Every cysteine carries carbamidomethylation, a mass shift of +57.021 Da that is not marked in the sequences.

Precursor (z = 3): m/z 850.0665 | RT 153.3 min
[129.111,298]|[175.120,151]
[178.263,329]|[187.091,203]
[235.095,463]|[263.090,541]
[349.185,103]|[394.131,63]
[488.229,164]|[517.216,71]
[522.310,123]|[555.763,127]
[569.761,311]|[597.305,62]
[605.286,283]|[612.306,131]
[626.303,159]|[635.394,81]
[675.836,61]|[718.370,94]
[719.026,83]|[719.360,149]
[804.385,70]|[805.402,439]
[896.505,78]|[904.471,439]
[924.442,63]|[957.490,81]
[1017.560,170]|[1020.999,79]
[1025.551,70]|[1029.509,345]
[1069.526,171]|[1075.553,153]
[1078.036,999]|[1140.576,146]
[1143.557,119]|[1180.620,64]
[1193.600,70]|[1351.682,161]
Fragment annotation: y1 at 175.120, y5 at 605.286, y6 at 718.370, y7 at 805.402, y8 at 904.471, y9 at 1017.560, y10 at 1180.620, y12 at 1351.682, y16++ at 924.442, y18++ at 1029.509, y19++ at 1078.036, y19+++ at 719.026, y20++ at 1143.557, b2 at 263.090, b3 at 394.131, y18-NH3++ at 1020.999, y19-NH3++ at 1069.526, a2 at 235.095, y19+++ isotope at 719.360
Suggested sequence: MMMPPLMNNHGNYIVSLGNVCR
Confidence: almost certain
Not ruled out: none close
Molecular formula: C107H174N32O30S5; Calculated monoisotopic mass: 2547.1677 Da; Precursor mass error: +3.9 ppm; Explained intensity: 63%; Backbone bonds with an ion: 12 of 21; Source protein: Electron transfer flavoprotein-ubiquinone oxidoreductase (etf, Q2KAM3); Residues: 104-125; Protein's organism: Rhizobium etli; Measured neutral mass: 2547.178 Da; Peptide ends: one end was not made by the enzyme; Order taken from the database: P5-L6, M7-H10, G11-N12, G18-C21

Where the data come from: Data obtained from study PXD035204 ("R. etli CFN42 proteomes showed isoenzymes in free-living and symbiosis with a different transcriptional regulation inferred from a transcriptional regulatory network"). Sample species: Rhizobium etli CFN 42. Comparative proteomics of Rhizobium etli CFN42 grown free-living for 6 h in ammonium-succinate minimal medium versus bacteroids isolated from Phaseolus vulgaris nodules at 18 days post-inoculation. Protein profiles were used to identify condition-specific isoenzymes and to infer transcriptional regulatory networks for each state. Experimental condition: strain: CFN42; material: bacteroids from root nodules; setting: symbiosis with Phaseolus vulgaris; time: 18 days post-inoculation. Peptides were generated by digestion with trypsin. Instrument: LTQ; fragmentation: HCD.